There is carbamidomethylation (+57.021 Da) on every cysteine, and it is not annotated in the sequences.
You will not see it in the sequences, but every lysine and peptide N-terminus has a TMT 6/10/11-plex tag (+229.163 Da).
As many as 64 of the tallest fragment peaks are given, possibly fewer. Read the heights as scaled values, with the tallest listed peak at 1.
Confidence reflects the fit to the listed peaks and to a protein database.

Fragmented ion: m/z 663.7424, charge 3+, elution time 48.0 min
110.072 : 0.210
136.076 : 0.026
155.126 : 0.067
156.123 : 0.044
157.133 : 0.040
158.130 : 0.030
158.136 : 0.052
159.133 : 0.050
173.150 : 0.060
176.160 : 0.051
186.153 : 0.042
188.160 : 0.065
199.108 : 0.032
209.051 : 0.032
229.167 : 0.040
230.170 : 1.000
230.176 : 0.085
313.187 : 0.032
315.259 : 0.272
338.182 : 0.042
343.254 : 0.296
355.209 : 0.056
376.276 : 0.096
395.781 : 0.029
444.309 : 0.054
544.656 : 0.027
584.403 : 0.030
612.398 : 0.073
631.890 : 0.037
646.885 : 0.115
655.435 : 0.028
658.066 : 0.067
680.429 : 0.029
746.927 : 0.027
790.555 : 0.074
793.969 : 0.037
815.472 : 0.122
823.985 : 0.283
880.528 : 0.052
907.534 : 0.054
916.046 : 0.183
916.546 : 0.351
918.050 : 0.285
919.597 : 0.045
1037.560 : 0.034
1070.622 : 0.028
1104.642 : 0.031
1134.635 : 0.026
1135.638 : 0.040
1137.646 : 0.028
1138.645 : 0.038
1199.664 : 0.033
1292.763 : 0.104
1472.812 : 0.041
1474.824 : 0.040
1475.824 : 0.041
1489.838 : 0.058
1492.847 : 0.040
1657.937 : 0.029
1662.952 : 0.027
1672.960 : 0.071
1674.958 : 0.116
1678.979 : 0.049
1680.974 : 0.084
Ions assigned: 376.28 y1, 790.56 y3, 395.78 y3++, 919.60 y4, 1292.76 y7, 646.89 y7++, 823.99 y10++, 343.25 b1, 1070.62 b7, 1199.66 b8, 815.47 y10-NH3++, 680.43 b4-NH3, 315.26 a1, 658.07 precursor-NH3+++, 355.21 internal PTR, 230.17 cleaved tag
Possible sequences: {"IPTRPFEEGKK": 0.99}
PTMs: only the fixed ones | Formula: C83[13C]12H156N19[15N]3O23 | Calculated monoisotopic mass: 1988.2027 Da | Precursor mass error: +1.3 ppm | Matched intensity: 47% | Backbone bonds with an ion: 5 of 10 | Organism: Homo sapiens | Measured neutral mass: 1988.205 Da | Order not shown by the fragments: P2-R4, P5-E7, G9-K10

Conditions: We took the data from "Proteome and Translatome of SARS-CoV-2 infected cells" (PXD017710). Derived from Homo sapiens. Sample details: run type: fraction series; material: cells; fraction: 7. Digest: trypsin. Precursors were fragmented using HCD; instrument: Q Exactive HF.